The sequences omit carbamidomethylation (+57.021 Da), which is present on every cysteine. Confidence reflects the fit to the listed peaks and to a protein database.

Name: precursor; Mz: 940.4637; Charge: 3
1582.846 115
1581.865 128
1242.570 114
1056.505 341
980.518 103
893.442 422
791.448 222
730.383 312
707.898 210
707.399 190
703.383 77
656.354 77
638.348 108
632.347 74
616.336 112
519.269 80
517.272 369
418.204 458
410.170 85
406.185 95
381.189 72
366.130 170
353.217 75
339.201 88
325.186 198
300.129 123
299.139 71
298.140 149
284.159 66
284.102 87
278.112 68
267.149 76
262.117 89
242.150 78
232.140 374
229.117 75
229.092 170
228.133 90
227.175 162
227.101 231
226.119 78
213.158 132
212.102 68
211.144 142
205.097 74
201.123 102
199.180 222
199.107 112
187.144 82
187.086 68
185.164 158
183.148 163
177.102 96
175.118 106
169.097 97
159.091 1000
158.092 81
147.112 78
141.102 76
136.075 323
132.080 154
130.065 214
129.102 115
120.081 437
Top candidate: LLGSVGEPINPEAWNWYYNVVGEGR (high)
Modifications: none
Formula: C130H187N33O38
Bonds covered: 11 of 24
Measured neutral mass: 2818.369 Da
Fragment matches:
- Imm-Y, 136.075
- y(1)-NH3, 158.092
- Imm-W, 159.091
- y(1), 175.118
- internal-PI-CO, 183.148
- internal-EP-CO, 199.107
- a(2), 199.180
- internal-PI, 211.144
- internal-NP, 212.102
- internal-EP, 227.101
- b(2), 227.175
- internal-IN, 228.133
- y(2), 232.140
- internal-YN, 278.112
- internal-PEA, 298.140
- internal-PIN, 325.186
- b(4)-H2O, 353.217
- y(4), 418.204
- y(5), 517.272
- y(6), 616.336
- b(7)-H2O, 638.348
- b(7), 656.354
- y(7), 730.383
- y(8), 893.442
- y(9), 1056.505
- y(10), 1242.570

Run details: Enzymatic digestion was performed using trypsin. MS/MS on Q Exactive, fragmentation by HCD.